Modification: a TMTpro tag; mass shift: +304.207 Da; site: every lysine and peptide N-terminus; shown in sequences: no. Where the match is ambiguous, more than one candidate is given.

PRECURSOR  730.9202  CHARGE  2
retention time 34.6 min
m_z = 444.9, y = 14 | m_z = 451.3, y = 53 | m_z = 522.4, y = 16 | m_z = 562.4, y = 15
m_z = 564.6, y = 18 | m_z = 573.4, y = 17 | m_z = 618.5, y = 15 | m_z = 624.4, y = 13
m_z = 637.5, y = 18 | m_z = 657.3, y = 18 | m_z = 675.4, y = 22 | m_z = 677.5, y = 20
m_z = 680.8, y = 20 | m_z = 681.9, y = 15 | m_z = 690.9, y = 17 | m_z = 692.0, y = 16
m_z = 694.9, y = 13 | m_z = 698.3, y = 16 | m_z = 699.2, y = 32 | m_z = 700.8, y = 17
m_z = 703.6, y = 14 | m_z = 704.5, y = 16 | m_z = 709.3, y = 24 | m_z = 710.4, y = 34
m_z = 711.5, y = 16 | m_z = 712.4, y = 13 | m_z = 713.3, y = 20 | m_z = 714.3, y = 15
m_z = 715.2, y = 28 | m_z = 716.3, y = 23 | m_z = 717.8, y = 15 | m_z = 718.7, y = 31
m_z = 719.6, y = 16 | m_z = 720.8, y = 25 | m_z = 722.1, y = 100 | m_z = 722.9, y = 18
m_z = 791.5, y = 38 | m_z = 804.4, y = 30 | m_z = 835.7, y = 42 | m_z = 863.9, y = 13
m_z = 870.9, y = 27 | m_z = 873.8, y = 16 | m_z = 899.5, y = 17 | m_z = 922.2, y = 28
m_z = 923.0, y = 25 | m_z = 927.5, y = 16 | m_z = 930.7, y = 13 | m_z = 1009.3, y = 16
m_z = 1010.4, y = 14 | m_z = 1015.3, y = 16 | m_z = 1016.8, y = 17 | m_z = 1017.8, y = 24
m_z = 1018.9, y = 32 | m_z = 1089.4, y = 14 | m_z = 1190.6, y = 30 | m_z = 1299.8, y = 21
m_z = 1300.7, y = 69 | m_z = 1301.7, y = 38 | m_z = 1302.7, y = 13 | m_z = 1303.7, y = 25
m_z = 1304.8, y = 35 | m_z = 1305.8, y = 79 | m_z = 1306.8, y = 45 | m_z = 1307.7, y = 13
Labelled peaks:
899.5 → y8
562.4 → b2 +QE
675.4 → b3 +L
804.4 → b4 +E
657.3 → y6 or b3-H2O
722.1 → p-H2O 2+
Proposed peptide: QELEQALGIR
Confidence: 0.45
Close rivals: M[+15.9949]SSSPLSK (0.10)
Precursor neutral mass: 1459.826 Da

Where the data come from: Source organism: Homo sapiens. Sample conditions: strain: HEK293T; material: cultured cells; extract: AHA-labelled newly synthesized proteins, streptavidin enrichment. Proteolysis was carried out with trypsin. MS/MS on Orbitrap Fusion Lumos, fragmentation by CID. MS2 resolution: low (0.5 m/z tolerance).